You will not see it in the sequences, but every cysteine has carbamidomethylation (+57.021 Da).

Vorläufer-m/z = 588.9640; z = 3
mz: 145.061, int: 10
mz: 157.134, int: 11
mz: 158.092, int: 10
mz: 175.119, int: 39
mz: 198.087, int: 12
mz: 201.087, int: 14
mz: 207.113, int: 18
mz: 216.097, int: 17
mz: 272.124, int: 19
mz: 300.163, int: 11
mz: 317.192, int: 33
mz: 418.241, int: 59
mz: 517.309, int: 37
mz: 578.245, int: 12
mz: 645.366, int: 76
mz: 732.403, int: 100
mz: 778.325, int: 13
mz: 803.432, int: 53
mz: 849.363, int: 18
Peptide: FSDEVAEALASGAVTAAR (prob. 0.99)
Mods: none
Formula: C75H121N21O28
Monoisotopic mass: 1763.8690 Da
Explained intensity: 98%
Cleavages seen: 10 of 17
Residues the ladder does not order: F1-V5, A6-E7, G12-A13
Peaks accounted for: 145.061 int. SG, 158.092 y1-17, 175.119 y1, 198.087 int. ASG-18, 201.087 int. AE, 207.113 a2, 216.097 int. ASG, 272.124 int. AEA, 300.163 y3-17, 317.192 y3, 418.241 y4, 517.309 y5, 578.245 b5, 645.366 y7, 732.403 y8, 778.325 b7, 803.432 y9, 849.363 b8

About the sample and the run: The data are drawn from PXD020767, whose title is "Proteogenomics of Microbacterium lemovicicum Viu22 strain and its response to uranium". Material from Microbacterium sp. LEw-1055 was analysed. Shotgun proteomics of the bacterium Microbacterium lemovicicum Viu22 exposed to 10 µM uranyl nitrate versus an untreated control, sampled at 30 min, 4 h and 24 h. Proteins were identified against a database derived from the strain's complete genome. The sample: strain: Viu22. Enzymatic digestion was performed using trypsin. Measured on Q Exactive HF.